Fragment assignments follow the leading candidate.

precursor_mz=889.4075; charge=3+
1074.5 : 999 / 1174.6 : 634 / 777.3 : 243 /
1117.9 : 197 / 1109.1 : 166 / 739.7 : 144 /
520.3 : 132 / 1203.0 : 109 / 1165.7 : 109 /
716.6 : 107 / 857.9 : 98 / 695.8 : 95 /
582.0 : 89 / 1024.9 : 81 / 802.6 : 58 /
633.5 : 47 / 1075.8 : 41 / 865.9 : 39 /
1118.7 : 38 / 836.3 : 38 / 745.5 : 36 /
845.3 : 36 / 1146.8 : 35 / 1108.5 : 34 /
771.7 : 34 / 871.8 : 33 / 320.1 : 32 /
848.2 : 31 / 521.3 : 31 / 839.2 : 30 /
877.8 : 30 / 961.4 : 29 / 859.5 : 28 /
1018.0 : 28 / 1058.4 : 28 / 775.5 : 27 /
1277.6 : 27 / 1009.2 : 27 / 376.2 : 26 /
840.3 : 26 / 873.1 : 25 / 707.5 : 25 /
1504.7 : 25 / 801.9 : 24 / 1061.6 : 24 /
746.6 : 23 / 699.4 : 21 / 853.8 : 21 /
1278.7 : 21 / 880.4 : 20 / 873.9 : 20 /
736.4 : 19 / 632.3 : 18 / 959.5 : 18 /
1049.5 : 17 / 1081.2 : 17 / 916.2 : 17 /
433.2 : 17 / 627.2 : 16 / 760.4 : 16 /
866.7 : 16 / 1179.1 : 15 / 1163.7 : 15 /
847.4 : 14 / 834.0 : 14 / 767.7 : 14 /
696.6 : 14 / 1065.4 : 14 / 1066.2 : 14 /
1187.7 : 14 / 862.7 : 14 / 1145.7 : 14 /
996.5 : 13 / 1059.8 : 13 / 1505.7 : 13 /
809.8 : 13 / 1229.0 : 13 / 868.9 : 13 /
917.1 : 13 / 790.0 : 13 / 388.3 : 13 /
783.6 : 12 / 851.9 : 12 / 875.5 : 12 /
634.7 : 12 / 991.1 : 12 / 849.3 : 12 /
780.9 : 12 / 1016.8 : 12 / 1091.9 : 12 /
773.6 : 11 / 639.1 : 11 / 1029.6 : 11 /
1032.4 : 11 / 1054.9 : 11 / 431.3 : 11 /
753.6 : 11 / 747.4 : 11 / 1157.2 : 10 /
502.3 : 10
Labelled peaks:
y3 320.1
y5 520.3
y8 836.3
y12 1277.6
y14 1504.7
y19^2 1018.0
b9^2 582.0
b12^2 775.5
b17^2 1024.9
b19^2 1117.9
b21^2 1203.0
y13^2 or b11^2 695.8
y5 13C 521.3
y12 13C 1278.7
y14 13C 1505.7
Best match: (+229.16)-M(+15.99)AAISESNINLC(+57.02)GSHC(+57.02)GVSIGED
Confidence: near certain, 99%
Calculated monoisotopic mass: 2665.1985 Da; Cleavages seen: 10 of 22; Species: Homo sapiens; Observed mass: 2665.201 Da; Specificity: one end was not made by the enzyme

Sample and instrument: The specimen is from Homo sapiens. Sample details: run type: fraction series; strain: Jurkat; material: cells; health: T-cell acute lymphoblastic leukemia cell line; time: 4 hours; tmt channels: vehicle (DMSO) x3, ALV1 1 µM, ALV2 1 µM; fraction: 12. enzyme=trypsin. Instrument used: Orbitrap Fusion Lumos. Fragmentation used: CID. MS2 resolution: low (0.5 m/z tolerance).